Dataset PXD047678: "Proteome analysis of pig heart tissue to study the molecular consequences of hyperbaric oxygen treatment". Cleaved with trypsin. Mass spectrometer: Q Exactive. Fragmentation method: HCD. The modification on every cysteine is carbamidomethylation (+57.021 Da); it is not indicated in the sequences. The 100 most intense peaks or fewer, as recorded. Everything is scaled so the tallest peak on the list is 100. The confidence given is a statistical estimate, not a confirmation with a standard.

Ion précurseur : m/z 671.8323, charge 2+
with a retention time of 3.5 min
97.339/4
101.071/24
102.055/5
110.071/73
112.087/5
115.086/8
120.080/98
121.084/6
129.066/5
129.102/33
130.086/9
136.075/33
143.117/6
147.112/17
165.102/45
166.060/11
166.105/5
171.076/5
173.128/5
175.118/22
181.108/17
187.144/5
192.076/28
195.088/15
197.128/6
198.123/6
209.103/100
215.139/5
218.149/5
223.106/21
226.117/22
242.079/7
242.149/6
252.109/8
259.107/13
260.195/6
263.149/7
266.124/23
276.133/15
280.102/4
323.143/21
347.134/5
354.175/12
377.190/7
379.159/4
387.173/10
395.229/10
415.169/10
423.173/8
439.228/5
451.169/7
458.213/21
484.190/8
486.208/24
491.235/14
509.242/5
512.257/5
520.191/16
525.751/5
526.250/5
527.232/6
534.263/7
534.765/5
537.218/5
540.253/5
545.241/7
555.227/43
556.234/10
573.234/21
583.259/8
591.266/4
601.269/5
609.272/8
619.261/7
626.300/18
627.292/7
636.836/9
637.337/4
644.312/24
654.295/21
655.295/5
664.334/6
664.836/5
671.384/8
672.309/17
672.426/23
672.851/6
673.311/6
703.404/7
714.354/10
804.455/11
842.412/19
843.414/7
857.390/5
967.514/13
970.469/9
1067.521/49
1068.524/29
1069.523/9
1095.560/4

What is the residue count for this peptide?
It contains 10 residues.

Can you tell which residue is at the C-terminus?
R, that is, arginine.

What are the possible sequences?
FQPQQFQYTR
Conf.: high, 99%

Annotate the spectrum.
imm. Q at 101.071; imm. R-NH3 at 112.087; imm. F at 120.080; imm. F iso1 at 121.084; imm. Y at 136.075; y1 at 175.118; b2-NH3 at 259.107; b2 at 276.133; int. QPQ at 354.175; y3 at 439.228; y8-NH3 2+ at 525.751; y8-NH3 2+ iso1 at 526.250; y8 2+ at 534.263; y8 2+ iso1 at 534.765; y5 at 714.354; y6 at 842.412; y6 iso1 at 843.414; y7 at 970.469; y8 at 1067.521; y8 iso1 at 1068.524; y8 iso2 at 1069.523

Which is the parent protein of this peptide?
Phytanoyl-CoA dioxygenase, peroxisomal (PHYH, A0A8D1SSJ3), residues 36 to 45; the same sequence is also encoded elsewhere (other genes: 8).